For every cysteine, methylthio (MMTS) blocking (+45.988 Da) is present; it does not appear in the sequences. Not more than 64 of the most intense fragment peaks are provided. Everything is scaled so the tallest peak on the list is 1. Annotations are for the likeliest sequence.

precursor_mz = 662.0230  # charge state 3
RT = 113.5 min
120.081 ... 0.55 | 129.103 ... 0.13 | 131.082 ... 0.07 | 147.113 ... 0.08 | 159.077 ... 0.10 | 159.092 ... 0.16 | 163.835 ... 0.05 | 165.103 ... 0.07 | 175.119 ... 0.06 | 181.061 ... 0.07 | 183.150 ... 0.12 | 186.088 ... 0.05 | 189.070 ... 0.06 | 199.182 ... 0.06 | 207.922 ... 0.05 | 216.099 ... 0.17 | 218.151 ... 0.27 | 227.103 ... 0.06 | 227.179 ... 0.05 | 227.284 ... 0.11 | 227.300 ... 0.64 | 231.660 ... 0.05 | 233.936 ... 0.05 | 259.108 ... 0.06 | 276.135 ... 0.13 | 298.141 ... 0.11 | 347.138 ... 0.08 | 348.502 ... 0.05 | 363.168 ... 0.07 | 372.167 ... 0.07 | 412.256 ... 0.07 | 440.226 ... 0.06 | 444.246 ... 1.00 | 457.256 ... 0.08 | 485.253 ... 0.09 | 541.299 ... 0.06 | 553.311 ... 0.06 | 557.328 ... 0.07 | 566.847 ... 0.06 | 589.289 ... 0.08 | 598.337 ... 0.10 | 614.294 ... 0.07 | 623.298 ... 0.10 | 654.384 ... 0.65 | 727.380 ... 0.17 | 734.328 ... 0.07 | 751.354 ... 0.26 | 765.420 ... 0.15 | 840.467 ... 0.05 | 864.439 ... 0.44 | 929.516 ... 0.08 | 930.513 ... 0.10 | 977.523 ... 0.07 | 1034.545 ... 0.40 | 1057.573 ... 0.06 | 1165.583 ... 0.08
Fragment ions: 120.081 = Imm-F, 129.103 = y1-H2O, 147.113 = y1, 159.092 = Imm-W, 186.088 = int(GGA), 199.182 = int(LL-CO), 216.099 = int(SQ), 218.151 = y2, 227.103 = int(PE), 227.179 = int(LL), 276.135 = int(QF), 298.141 = int(PEA), 363.168 = int(SQF), 372.167 = b4, 444.246 = y4, 457.256 = a5, 485.253 = b5, 557.328 = y5, 598.337 = b6, 654.384 = y6, 727.380 = b7, 765.420 = y7-NH3, 840.467 = b8, 929.516 = y8, 1057.573 = y9
Ranking:
1. WGGALLELSQFQPIPEAK: 99%
Mods: none; Formula: C93H142N22O26; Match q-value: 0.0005

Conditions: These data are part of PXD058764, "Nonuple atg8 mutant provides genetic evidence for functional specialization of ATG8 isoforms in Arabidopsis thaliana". Species of origin: Arabidopsis thaliana. Sample details: strain: Col-0; material: seedlings, 7-day-old; extract: streptavidin pull-down of biotinylated proteins, on-bead trypsin digest. The peptides result from digestion with trypsin. Which instrument and fragmentation? Orbitrap Exploris 480 and HCD.